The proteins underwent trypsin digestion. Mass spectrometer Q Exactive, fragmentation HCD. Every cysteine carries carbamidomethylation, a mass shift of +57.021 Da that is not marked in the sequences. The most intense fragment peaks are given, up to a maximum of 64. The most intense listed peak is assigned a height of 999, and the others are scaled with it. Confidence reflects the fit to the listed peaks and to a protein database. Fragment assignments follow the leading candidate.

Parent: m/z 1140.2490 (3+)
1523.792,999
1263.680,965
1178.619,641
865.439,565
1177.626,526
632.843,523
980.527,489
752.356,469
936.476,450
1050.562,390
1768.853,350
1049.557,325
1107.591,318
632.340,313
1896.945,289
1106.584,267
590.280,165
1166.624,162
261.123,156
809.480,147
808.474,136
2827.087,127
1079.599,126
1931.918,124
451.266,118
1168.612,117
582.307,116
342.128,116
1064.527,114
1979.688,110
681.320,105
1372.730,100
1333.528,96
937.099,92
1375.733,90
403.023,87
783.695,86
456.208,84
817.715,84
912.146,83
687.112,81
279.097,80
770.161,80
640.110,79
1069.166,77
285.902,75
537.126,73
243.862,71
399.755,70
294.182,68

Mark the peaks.
m/z 261.123: int PY
m/z 279.097: int YD
m/z 342.128: int DEP
m/z 451.266: y3
m/z 456.208: int PSVGD
m/z 582.307: y4
m/z 590.280: int PTIYD
m/z 632.340: y11++
m/z 681.320: b6
m/z 752.356: b7
m/z 808.474: y6
m/z 865.439: b8
m/z 936.476: b9
m/z 980.527: y8
m/z 1049.557: b10
m/z 1050.562: b10 isotope
m/z 1064.527: y18-NH3++
m/z 1079.599: y9
m/z 1106.584: b11
m/z 1107.591: b11 isotope
m/z 1166.624: y10
m/z 1177.626: b12
m/z 1178.619: b12 isotope
m/z 1263.680: y11
m/z 1375.733: b14
m/z 1523.792: y13

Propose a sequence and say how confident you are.
DILDSHAIALGAPTIYDEPYPSVGDLLMYLR
Confidence: near certain, 99%